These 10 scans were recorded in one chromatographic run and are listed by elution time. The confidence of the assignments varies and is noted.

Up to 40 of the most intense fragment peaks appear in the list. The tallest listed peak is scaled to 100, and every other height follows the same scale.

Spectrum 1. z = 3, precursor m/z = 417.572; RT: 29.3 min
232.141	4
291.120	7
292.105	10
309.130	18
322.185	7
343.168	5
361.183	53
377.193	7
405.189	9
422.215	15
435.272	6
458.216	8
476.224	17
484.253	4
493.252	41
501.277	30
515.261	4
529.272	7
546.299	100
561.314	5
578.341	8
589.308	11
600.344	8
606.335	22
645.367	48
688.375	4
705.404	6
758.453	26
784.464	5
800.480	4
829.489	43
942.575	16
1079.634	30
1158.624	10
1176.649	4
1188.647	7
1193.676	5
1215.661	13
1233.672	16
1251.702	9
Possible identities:
1. GNHIALVK[Carbamidomethyl]EGR (75%)
Marked peaks: y4 546.299, y3 361.183, y5 645.367, y7 829.489, b5 493.252, y9 1079.634, b9-18^2 501.277, y6 758.453, b6 606.335, b3 309.130, b5-17 476.224, y8 942.575, b4 422.215, b6-17 589.308, b3-17 292.105, b4-17 405.189, a6 578.341, HIA internal 322.185, y4-17 529.272, b3-18 291.120, HIAL internal 435.272, b7 705.404, y10 1193.676, y3-18 343.168, b7-17 688.375, y2 232.141, y10-17 1176.649

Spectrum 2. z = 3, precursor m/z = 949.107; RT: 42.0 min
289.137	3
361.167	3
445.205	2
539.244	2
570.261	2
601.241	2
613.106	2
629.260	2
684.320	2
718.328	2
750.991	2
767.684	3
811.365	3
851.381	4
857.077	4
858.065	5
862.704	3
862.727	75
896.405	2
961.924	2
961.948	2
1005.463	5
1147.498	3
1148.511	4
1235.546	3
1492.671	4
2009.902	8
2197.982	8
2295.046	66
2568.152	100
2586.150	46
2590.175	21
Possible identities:
1. MKQYPSTSTTVEGHTDSVGTDAYNQK (90%)
Mods: none; Bonds covered: 10 of 25; Cleavage: one end was not made by the enzyme
Marked peaks: y24-18 2568.152, y24^3 862.727, y22 2295.046, y24 2586.150, y19 2009.902, y21 2197.982, y19^2 1005.463, y14 1492.671, y6-17^2 361.167, y15^2 811.365, b22^2 1147.498, y8 896.405, y18^2 961.948, y13^2 718.328

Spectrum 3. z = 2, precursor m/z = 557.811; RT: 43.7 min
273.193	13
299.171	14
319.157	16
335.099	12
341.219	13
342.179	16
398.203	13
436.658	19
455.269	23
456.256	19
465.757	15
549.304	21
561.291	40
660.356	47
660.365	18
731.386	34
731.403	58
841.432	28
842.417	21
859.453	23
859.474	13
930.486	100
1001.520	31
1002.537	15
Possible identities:
1. IAAQAVELN[Deamidated]GK (95%)
Mods: deamidation on N9; Bonds covered: 7 of 10
Marked peaks: y9 930.486, y6 660.356, y5 561.291, y7 731.386, y10 1001.520, y8-18 841.432, b5 455.269, y8 859.453, y8-17 842.417, parent-17^2 549.304, y3 319.157, AAQA internal 342.179, y9^2 465.757, QAV internal 299.171

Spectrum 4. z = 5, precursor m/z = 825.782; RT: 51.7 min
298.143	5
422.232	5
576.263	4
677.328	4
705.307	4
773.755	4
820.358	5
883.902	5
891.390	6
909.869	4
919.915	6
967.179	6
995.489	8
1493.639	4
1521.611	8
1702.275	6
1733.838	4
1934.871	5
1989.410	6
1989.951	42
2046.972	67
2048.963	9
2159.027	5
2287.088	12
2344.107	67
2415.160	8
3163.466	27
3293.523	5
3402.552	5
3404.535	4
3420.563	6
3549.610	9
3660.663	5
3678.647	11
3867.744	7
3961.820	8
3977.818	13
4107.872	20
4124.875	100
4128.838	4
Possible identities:
1. FLGEEEQEPEHQEGAAPAEPTDSEHLTEH[Carbamidomethyl]PTLEGAQK (15%)
2. FLGEEEQEPEHQEGAAPAEPTDSEH[Carbamidomethyl]LTEHPTLEGAQK (15%)
3. FLGEEEQEPEHQEGAAPAE[Carbamidomethyl]PTDSEHLTEHPTLEGAQK (5%)
These differ only in where the modification sits.
Marked peaks (best match): parent 4124.875, y21 2344.107, y18 2046.972, y29 3163.466, y36 3977.818, y33 3678.647, y32 3549.610, y22 2415.160, y31 3420.563, b16^2 891.390, y31-17^2 1702.275, y36^2 1989.410, y33-18 3660.663, b14^2 820.358, y8^2 422.232, y19-17 2159.027, y31-18 3402.552, b6 705.307, b5 576.263, y15 1733.838

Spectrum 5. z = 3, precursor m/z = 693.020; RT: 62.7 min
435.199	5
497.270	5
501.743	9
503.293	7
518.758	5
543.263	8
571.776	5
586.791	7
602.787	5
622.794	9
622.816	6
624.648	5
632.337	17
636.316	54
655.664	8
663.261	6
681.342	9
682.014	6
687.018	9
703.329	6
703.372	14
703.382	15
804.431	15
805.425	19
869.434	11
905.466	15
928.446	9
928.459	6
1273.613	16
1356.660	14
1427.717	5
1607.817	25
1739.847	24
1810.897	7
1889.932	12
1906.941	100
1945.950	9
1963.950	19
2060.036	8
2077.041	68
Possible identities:
1. IGPAMGK[Carbamidomethyl]VTEMTTAELQSR (50%)
2. [Carbamidomethyl]-IGPAMGKVTEMTTAELQSR (5%)
3. IGPAMGKVTE[Carbamidomethyl]MTTAELQSR (5%)
These differ only in where the modification sits.
Marked peaks (best match): y17 1906.941, parent 2077.041, y17^3 636.316, y14 1607.817, y18 1963.950, y5 632.337, b12 1273.613, y8 905.466, y7 804.431, y6 703.372, b13-18 1356.660, y17-17 1889.932, parent-18^3 687.018, y18-18 1945.950, y4 503.293, b11^2 586.791, y9^2 518.758, b14-18 1427.717

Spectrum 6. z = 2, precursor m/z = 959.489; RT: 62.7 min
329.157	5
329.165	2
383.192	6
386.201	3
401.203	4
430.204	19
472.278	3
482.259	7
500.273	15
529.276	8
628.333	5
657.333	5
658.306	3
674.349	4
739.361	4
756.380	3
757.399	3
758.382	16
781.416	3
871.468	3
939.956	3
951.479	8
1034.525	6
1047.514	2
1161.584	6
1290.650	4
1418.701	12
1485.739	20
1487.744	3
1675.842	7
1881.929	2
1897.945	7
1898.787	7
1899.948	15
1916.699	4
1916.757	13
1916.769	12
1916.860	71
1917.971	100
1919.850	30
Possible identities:
1. EISAVQQQYITQVTGD[Dehydrated]R (80%)
2. EISAVQQQYITQVT[Dehydrated]GDR (5%)
These differ only in where the modification sits.
Marked peaks (best match): parent 1917.971, y4 430.204, y7 758.382, b5 500.273, y12 1418.701, y5 529.276, b5-18 482.259, y15 1675.842, b4-18 383.192, y9 1034.525, y6 657.333, b6 628.333, y3 329.157, y11 1290.650, b4 401.203, b7-17 739.361, y8 871.468, a5 472.278, SAVQ internal 386.201, b7 756.380, b9 1047.514

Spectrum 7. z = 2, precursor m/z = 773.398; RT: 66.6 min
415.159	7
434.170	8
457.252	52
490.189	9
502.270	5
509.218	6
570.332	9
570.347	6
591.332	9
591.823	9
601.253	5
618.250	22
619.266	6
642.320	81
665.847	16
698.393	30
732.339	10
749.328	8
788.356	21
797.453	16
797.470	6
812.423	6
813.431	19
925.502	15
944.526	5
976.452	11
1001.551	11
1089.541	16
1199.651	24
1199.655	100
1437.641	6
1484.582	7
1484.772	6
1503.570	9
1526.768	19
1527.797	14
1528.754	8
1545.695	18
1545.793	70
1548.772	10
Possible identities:
1. AGSMPTGFVQIPNAR (75%)
Marked peaks: y11 1199.655, y4 457.252, y6 698.393, y12^2 665.847, b11 1089.541, y9 1001.551, b10 976.452, y5 570.332, y11-18^2 591.332, y11-17^2 591.823, b8 749.328, y7 797.470, y8 944.526

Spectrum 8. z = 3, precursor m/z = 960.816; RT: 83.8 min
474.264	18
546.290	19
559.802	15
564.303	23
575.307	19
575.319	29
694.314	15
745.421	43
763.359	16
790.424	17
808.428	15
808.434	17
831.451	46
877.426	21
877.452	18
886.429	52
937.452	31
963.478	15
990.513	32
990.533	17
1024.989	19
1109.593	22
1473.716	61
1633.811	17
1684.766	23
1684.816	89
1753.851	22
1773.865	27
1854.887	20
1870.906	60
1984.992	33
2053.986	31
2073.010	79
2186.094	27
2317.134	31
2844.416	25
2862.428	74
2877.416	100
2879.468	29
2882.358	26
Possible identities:
1. IYTSVMLSLTSPNPEEQGTSGITN[Deamidated]ALR (85%)
Mods: deamidation on N24; Bonds covered: 10 of 26
Marked peaks: y16 1684.816, y20 2073.010, y14 1473.716, y17^2 886.429, y7 745.421, y22 2317.134, y5 575.319, y21 2186.094, b5 564.303, y17-18 1753.851, b10 1109.593, y17-18^2 877.426, y18-18 1854.887, b5-18 546.290, y4 474.264, b8-18 877.452, b9-18 990.533, b7-18 790.424, b15 1633.811, b7 808.428

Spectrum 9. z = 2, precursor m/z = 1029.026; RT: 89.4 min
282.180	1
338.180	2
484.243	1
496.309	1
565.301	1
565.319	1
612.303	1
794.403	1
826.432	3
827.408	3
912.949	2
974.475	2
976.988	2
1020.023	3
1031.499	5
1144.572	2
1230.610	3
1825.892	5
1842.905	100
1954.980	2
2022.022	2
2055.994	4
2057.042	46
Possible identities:
1. TIPLASDQSLGFDFNIYR (99%)
Mods: none; Bonds covered: 9 of 17; Cleavage: one end was not made by the enzyme
Marked peaks: y16 1842.905, parent 2057.042, y8 1031.499, y16-17 1825.892, y6 827.408, parent-18^2 1020.023, b8 826.432, y2 338.180, y16-18^2 912.949, y9 1144.572, y7 974.475, y4 565.301, PLASDQ internal 612.303, b5 496.309, PLASD internal 484.243, PLA internal 282.180

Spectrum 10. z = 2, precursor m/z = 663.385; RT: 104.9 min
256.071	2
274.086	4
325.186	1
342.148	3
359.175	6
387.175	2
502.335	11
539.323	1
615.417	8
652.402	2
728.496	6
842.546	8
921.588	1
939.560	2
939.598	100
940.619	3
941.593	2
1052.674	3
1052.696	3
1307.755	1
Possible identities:
1. [Formyl]-MNIPNLLTLLR (85%)
Mods: formylation on the N-terminus; Bonds covered: 6 of 10
Marked peaks: y8 939.598, y4 502.335, y7 842.546, y5 615.417, a3 359.175, y6 728.496, b2 274.086, y9 1052.674, b3 387.175, b2-18 256.071, PNLLTL internal 652.402, NIP internal 325.186, y8-18 921.588

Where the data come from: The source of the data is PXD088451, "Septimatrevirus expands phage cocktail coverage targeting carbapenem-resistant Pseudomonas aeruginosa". The protein sample was treated with trypsin for digestion. Spectra from timsTOF HT.